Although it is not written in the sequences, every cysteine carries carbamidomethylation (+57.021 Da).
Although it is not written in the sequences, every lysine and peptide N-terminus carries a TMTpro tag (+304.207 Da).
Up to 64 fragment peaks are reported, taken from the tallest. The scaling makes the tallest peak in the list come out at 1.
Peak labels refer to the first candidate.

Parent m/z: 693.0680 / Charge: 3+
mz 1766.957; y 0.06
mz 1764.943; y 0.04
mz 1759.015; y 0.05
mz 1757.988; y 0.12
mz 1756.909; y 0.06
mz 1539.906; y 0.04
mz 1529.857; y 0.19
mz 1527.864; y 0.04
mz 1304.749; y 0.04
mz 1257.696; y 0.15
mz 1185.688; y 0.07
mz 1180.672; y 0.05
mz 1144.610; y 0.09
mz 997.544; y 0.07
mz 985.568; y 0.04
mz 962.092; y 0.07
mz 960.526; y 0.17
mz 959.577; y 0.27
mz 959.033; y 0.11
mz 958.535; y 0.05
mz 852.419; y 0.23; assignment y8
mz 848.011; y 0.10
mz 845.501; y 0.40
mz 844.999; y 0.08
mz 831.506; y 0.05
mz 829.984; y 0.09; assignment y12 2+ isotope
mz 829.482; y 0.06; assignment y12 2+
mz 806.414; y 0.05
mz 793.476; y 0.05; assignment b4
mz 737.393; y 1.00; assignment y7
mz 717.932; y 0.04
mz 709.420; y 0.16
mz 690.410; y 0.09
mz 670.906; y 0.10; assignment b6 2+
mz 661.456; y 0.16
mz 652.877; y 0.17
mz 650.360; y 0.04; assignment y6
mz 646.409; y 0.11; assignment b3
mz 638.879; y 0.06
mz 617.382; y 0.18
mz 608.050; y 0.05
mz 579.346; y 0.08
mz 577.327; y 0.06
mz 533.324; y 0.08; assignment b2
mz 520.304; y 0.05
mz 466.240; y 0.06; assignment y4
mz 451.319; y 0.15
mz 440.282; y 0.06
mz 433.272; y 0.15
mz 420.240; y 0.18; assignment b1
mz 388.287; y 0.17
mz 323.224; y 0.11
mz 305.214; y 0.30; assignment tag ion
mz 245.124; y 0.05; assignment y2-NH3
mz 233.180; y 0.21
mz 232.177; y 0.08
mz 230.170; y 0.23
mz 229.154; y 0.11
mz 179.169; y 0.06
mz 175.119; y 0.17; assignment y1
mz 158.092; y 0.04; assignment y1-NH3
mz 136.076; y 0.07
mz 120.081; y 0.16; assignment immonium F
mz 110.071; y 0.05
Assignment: DLLFKDSAIGFSR (prob. 0.99)
PTMs: only the fixed ones
Elemental formula: C83[13C]14H155N19[15N]4O26
Monoisotopic mass: 2076.1865 Da
Error: -2.1 ppm
Matched intensity: 35%
Bonds covered: 9 of 12
From protein: Lactotransferrin (LTF, P02788)

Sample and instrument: The sample was prepared from Homo sapiens. Digestion enzyme: trypsin. MS instrument: Orbitrap Exploris 480 | fragmentation: HCD.